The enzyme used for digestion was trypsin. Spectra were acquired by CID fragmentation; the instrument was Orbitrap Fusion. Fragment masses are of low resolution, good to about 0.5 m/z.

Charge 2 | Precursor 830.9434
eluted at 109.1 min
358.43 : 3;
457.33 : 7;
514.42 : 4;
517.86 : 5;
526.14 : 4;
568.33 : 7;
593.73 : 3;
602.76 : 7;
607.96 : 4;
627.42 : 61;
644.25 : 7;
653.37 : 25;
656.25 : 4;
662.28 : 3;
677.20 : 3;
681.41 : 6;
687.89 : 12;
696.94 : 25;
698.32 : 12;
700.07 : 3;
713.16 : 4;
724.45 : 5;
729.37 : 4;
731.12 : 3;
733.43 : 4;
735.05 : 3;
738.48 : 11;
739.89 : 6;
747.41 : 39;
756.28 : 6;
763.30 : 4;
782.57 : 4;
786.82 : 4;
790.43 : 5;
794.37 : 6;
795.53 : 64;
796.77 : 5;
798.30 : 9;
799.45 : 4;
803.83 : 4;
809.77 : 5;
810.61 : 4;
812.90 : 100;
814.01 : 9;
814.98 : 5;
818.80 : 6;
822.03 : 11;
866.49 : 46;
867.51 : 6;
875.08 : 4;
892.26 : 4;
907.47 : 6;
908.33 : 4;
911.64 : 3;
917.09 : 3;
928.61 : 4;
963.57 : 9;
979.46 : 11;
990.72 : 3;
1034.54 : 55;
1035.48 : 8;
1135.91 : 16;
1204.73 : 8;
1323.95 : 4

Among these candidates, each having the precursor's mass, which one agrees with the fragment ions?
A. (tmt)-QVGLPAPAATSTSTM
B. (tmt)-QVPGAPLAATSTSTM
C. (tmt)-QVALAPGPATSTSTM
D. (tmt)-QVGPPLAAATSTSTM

Choice A ((tmt)-QVGLPAPAATSTSTM).

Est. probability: 0.99
Fragment ions: 526.14 [y5], 698.32 [y7], 866.49 [y9], 1034.54 [y11], 358.43 [b1], 457.33 [b2], 514.42 [b3], 724.45 [b5], 795.53 [b6], 963.57 [b8], 1135.91 [b10], 1323.95 [b12], 627.42 [b4 or y6], 822.03 [parent-H2O(2+)], 867.51 [y9+i], 1035.48 [y11+i]